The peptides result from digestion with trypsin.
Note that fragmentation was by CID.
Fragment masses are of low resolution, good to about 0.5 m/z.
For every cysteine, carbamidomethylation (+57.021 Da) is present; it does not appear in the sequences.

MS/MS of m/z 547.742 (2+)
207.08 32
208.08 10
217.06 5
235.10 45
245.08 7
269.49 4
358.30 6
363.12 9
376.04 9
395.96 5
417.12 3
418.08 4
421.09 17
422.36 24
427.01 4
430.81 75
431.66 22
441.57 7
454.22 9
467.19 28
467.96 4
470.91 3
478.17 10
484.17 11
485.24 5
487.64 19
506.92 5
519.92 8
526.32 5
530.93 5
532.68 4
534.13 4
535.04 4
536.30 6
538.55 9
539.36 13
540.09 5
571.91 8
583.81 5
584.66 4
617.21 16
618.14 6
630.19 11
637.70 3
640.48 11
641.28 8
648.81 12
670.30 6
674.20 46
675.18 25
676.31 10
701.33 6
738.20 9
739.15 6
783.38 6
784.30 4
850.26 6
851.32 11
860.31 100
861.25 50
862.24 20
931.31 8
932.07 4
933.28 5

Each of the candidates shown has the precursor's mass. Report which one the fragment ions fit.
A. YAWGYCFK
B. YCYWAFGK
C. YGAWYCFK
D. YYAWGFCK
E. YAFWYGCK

A, that is, YAWGYCFK. Ion matches (b and y): 10 for A, 3 for B, 5 for C, 4 for D and 4 for E.

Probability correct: 99%
Marked peaks: 860.31 y6 | 430.81 y6²⁺ | 861.25 y6 13C | 674.20 y5 | 235.10 b2 | 207.08 a2 | 675.18 y5 13C | 421.09 b3 | 617.21 y4 | 478.17 b4 | 538.55 parent-H2O²⁺ | 454.22 y3 | 931.31 y7 | 783.38 b6-H2O | 618.14 y4 13C | 217.06 b2-H2O | 784.30 b6-H2O 13C